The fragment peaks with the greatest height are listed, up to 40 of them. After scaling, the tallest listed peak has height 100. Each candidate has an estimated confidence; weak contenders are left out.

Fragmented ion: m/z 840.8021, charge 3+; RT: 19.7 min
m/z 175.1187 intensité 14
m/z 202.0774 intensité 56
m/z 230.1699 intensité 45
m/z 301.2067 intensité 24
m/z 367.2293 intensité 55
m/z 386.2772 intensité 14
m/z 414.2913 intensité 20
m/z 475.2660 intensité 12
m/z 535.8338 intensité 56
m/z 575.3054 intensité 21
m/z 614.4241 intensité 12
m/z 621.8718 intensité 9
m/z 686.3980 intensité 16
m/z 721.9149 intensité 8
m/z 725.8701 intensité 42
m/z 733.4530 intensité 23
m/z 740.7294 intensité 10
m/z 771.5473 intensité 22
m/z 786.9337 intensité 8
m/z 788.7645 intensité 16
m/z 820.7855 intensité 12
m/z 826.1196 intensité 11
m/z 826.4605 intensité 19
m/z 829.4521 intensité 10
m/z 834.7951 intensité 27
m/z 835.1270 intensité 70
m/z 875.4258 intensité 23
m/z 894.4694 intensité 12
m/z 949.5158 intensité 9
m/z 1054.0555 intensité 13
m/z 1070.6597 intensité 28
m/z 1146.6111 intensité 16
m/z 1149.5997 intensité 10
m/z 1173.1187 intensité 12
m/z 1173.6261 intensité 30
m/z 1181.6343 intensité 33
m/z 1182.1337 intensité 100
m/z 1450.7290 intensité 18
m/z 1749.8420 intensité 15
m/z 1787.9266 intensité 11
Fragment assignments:
175.12	y1
230.17	tag ion
301.21	b1
367.23	y4 2+
386.28	b3 2+
414.29	b2
475.27	y6 2+
535.83	b6 2+
575.31	y8 2+
621.87	b8 2+
686.40	b9 2+
721.91	b10 2+
725.87	y11 2+
733.45	y4
740.73	y16 3+
771.55	b3
834.80	parent-H2O 3+
835.13	parent-NH3 3+
875.43	y14 2+
894.47	b13 2+
949.52	y6
1054.06	y15 2+
1070.66	b6
1149.60	y8
1450.73	y11
1749.84	y14
1787.93	b13
Plausible peptides: {"[+229.1629]-AIK[+229.1629]PSDATEAETDK[+229.1629]NSR": "99%"}
Chemical formula: C98[13C]12H185N26[15N]3O37
Share of listed intensity explained: 65%
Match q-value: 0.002
Measured neutral mass: 2519.384 Da
Residues the ladder does not order: P4-D6, A7-T8, T12-D13, K14-S16

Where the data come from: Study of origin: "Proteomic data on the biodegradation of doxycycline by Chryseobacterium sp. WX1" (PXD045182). Species: Chryseobacterium sp. P567. Experimental condition: strain: WX1; material: cells; time: 24 h; medium: doxycycline degradation medium. The sample was digested using trypsin. Precursors were fragmented using HCD; instrument: Orbitrap Exploris 480.